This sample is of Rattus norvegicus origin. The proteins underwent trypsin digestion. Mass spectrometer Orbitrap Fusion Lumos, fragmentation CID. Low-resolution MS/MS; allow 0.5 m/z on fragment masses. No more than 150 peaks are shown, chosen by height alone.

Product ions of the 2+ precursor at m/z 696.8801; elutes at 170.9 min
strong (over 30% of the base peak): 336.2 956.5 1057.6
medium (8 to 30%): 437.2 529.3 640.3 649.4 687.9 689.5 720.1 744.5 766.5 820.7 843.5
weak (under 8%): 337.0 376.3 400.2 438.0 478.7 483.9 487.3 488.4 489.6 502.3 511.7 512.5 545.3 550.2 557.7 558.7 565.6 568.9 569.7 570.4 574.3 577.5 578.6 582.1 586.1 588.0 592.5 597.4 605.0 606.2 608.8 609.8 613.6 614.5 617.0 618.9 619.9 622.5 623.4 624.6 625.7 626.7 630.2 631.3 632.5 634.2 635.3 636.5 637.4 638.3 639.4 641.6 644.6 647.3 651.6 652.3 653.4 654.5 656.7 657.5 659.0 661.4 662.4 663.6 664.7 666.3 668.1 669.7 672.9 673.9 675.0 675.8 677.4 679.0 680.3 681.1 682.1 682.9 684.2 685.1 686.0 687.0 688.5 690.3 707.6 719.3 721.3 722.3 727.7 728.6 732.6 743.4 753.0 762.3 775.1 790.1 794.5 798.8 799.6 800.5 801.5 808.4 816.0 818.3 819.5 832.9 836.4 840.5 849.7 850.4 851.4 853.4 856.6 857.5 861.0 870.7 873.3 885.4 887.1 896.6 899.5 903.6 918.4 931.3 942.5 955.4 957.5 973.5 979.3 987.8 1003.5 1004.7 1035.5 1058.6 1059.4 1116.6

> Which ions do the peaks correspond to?
336.2 = y(3)+ +PGY, 437.2 = y(4)+ +T, 550.2 = y(5)+ +I, 649.4 = y(6)+ +V, 744.5 = b(5)+, 843.5 = b(6)+ +V, 956.5 = b(7)+ +I, 1057.6 = b(8)+ +T, 687.9 = p-H2O++, 957.5 = b(7)+ isotope, 1058.6 = b(8)+ isotope

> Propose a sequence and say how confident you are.
[+229.1629]-EANSIVITPGY (very high)

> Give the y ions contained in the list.
y3, y4, y5 and y6.

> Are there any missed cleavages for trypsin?
It has none.